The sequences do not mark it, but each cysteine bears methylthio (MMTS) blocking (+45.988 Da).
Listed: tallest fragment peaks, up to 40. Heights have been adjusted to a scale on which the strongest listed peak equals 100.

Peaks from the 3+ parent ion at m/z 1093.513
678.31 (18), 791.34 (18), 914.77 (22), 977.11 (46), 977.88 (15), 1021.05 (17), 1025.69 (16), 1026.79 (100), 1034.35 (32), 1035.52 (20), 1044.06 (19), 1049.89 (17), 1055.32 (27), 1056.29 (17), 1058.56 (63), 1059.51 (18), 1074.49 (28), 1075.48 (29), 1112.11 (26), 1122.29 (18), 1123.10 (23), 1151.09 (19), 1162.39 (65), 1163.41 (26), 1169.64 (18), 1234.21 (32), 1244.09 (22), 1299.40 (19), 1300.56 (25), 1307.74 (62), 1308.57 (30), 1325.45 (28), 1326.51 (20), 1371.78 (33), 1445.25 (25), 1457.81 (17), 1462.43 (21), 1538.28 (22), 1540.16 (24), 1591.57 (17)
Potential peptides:
1. SIYGDKFEDENFKLEHYGAGWLSMANAGK picked at isotope +1 (very likely, 90%)
Modifications: none
Intensity explained: 75%
Backbone bonds with an ion: 16 of 28
Neutral mass: 3277.517 Da (M+1 peak)
Matched peaks: 678.31 (y7) | 791.34 (y8) | 914.77 (y24+++) | 977.11 (b16++) | 1026.79 (y27+++) | 1034.35 (y10) | 1035.52 (y10 isotope) | 1055.32 (b9) | 1056.29 (b9 isotope) | 1058.56 (b17++) | 1112.11 (y20++) | 1122.29 (b19++) | 1151.09 (b20++) | 1162.39 (y12) | 1163.41 (y12 isotope) | 1169.64 (y21++) | 1234.21 (y22++) | 1244.09 (b21++) | 1300.56 (b22++) | 1307.74 (y23++) | 1325.45 (y13) | 1326.51 (y13 isotope) | 1371.78 (y24++) | 1445.25 (b25++) | 1457.81 (y26++) | 1462.43 (y14) | 1591.57 (y15)

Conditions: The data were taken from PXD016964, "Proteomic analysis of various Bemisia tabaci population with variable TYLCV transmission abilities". Species: Bemisia tabaci. Conditions of this sample: material: whole adult insects; medium: cotton seedlings. Digest: trypsin. Acquired on LTQ Orbitrap Velos. Fragments were measured at unit resolution, so match them within 0.5 m/z.